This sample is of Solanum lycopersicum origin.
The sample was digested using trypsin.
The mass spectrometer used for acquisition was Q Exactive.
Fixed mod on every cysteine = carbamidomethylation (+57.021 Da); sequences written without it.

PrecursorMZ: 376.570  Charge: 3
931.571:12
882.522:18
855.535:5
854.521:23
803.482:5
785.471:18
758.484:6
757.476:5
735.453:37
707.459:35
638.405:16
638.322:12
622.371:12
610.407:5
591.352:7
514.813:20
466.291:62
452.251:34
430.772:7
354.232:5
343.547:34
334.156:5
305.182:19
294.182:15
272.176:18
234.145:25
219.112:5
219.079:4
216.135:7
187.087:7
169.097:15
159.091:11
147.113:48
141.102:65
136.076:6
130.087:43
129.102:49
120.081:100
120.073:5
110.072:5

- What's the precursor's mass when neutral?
  From (m/z − 1.00728) × 3 we get 1126.688 Da.

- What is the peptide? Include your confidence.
  VPAIRPSLFK (confidence 0.99)

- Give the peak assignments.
  * 120.081 = Imm-F
* 129.102 = y1-H2O+
* 130.087 = y1-NH3+
* 147.113 = y1+
* 294.182 = y2+
* 343.547 = y9+++
* 430.772 = y7++
* 466.291 = y8++
* 514.813 = y9++
* 591.352 = y5+
* 622.371 = PAIRPS internal
* 931.571 = y8+